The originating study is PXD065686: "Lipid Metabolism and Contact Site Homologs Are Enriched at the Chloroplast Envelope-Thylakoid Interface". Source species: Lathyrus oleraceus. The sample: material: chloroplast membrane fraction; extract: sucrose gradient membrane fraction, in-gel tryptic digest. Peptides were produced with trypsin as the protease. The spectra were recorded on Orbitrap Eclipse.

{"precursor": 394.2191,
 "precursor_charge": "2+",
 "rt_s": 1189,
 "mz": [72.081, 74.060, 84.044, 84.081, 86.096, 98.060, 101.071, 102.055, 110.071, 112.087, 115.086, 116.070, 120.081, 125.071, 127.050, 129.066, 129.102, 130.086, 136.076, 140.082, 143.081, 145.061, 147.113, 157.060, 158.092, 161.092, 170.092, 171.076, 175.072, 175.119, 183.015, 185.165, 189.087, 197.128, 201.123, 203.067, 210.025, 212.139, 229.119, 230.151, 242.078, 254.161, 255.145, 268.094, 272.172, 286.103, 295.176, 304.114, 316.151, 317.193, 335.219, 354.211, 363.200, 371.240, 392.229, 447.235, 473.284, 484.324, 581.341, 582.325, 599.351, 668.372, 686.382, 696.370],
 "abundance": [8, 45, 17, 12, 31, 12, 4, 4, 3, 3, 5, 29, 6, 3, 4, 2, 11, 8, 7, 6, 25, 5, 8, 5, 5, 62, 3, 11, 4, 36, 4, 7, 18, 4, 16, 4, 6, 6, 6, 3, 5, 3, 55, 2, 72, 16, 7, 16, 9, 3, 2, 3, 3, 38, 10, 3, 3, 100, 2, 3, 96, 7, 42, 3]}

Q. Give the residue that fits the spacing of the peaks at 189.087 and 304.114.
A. The separation is 115.027, consistent with aspartate (D) at residue mass 115.027.

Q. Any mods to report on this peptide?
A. None to report.

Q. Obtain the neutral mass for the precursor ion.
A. Taking the proton mass 1.00728 off the m/z and then multiplying by 2 gives 786.424 Da.

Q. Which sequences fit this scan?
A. TSDLVPR 99%

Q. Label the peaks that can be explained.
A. 175.119 [y1]; 272.172 [y2]; 371.240 [y3]; 484.324 [y4]; 599.351 [y5]; 686.382 [y6]; 189.087 [b2]; 304.114 [b3]; 158.092 [y1-NH3]; 254.161 [y2-H2O]; 255.145 [y2-NH3]; 354.211 [y3-NH3]; 581.341 [y5-H2O]; 582.325 [y5-NH3]; 668.372 [y6-H2O]; 171.076 [b2-H2O]; 286.103 [b3-H2O]; 74.060 [a1]; 161.092 [a2]; 175.072 [internal SD-CO]; 197.128 [internal VP]; 201.123 [internal DL-CO]; 203.067 [internal SD]; 229.119 [internal DL]; 316.151 [internal SDL]; 72.081 [imm. V]; 86.096 [imm. L/I]; 112.087 [imm. R-NH3]

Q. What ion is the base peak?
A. The peak at m/z 484.324 is y4: the last 4 residues (LVPR), charge 1+.

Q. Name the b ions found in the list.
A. b2 and b3.

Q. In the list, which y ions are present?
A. y1, y2, y3, y4, y5 and y6.